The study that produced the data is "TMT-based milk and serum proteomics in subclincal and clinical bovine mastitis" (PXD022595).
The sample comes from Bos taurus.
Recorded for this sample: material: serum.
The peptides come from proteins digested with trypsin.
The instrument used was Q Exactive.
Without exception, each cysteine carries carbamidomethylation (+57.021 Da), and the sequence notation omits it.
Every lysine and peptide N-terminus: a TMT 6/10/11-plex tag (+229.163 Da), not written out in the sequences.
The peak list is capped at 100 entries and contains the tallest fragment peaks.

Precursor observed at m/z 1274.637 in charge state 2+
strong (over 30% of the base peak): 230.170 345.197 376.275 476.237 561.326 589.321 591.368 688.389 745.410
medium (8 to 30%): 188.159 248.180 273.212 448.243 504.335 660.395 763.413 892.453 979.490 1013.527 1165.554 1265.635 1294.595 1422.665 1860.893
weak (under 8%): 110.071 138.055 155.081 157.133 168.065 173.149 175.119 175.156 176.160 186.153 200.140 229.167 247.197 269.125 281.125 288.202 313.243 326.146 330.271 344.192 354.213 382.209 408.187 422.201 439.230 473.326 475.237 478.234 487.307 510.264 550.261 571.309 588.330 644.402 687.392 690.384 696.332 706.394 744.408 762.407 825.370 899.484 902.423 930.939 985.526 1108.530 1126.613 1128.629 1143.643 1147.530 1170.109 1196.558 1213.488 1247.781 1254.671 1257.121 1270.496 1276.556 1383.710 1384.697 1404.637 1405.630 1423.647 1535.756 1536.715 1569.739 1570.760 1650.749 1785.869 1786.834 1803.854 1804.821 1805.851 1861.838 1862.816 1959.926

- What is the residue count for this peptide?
  A total of 20 residues.

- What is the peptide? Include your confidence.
  DMIVGPGNLQEGESEGDSQK
Est. probability: 0.99

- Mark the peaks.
  155.081 int GP | 230.170 whole tag | 269.125 int PGN | 326.146 int GPGN | 345.197 b1 | 376.275 y1 | 382.209 int PGNL | 448.243 a2 | 476.237 b2 | 487.307 y2-NH3 | 504.335 y2 | 510.264 int PGNLQ | 561.326 a3 | 571.309 b3-H2O | 589.321 b3 | 591.368 y3 | 660.395 a4 | 688.389 b4 | 706.394 y4 | 745.410 b5 | 763.413 y5 | 892.453 y6 | 899.484 b7 | 902.423 y15^2+ | 930.939 y16^2+ | 979.490 y7 | 985.526 a8 | 1013.527 b8 | 1108.530 y8 | 1126.613 b9 | 1165.554 y9 | 1254.671 b10 | 1265.635 parent-H2O^2+ | 1294.595 y10 | 1383.710 b11 | 1404.637 y11-H2O | 1405.630 y11-NH3 | 1422.665 y11 | 1786.834 y15-NH3 | 1803.854 y15

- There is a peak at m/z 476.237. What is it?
  m/z 476.237 is identified as b2, representing the first 2 residues (DM), charge 1+.

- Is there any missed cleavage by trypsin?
  The peptide contains none.

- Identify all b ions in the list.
  b1, b2, b3, b4, b5, b7, b8, b9, b10 and b11.

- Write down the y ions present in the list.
  y1, y2, y3, y4, y5, y6, y7, y8, y9, y10, y11, y15 and y16.